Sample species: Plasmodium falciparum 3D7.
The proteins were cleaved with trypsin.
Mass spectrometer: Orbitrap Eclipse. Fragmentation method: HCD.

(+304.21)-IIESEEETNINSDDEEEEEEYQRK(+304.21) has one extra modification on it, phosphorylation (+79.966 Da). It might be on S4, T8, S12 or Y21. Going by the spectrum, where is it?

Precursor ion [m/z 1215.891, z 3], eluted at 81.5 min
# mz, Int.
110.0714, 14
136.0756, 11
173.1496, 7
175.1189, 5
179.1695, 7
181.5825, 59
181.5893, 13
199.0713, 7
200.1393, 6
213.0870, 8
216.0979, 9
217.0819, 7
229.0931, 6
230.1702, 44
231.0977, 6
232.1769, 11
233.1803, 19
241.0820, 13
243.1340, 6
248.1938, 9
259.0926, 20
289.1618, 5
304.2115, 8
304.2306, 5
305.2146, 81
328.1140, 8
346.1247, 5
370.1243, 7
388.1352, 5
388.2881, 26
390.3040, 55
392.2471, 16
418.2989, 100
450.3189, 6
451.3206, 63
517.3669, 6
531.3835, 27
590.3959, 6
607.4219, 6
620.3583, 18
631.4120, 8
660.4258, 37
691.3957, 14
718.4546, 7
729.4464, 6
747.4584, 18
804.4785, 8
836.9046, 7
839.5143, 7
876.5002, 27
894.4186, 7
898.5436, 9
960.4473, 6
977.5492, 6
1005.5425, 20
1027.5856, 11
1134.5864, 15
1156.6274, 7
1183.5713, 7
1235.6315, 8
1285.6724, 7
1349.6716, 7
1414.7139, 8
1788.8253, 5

The modification sits at S12, so the peptide is (+304.21)-IIESEEETNINS(+79.97)DDEEEEEEYQRK(+304.21). The observation of b8 at 1235.6315 and b9 at 1349.6716 is consistent with S12 and inconsistent with T8. b4 at 747.4584, b5 at 876.5002 and b6 at 1005.5425: consistent with S12, not with S4. y4 at 898.5436, y5 at 1027.5856 and y8 at 1414.7139 can be explained by S12 but not by Y21.

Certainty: near certain
Marked peaks: 451.3206 [y1]; 607.4219 [y2]; 304.2115 [y2++]; 898.5436 [y4]; 1027.5856 [y5]; 1156.6274 [y6]; 1285.6724 [y7]; 1414.7139 [y8]; 836.9046 [y10++]; 894.4186 [y11++]; 418.2989 [b1]; 531.3835 [b2]; 660.4258 [b3]; 747.4584 [b4]; 876.5002 [b5]; 1005.5425 [b6]; 1134.5864 [b7]; 1235.6315 [b8]; 1349.6716 [b9]; 590.3959 [y2-NH3]; 718.4546 [y3-NH3]; 729.4464 [b4-H2O]; 390.3040 [a1]; 977.5492 [a6]; 199.0713 [ES-H2O internal]; 213.0870 [ET-H2O internal]; 216.0979 [TN internal]; 217.0819 [ES internal]; 231.0977 [ET internal]; 241.0820 [EE-H2O internal]; 243.1340 [IE internal]; 259.0926 [EE internal]; 328.1140 [ESE-H2O internal]; 346.1247 [ESE internal]; 370.1243 [EEE-H2O internal]; 388.1352 [EEE internal]; 136.0756 [imm. Y]; 305.2146 [tag ion]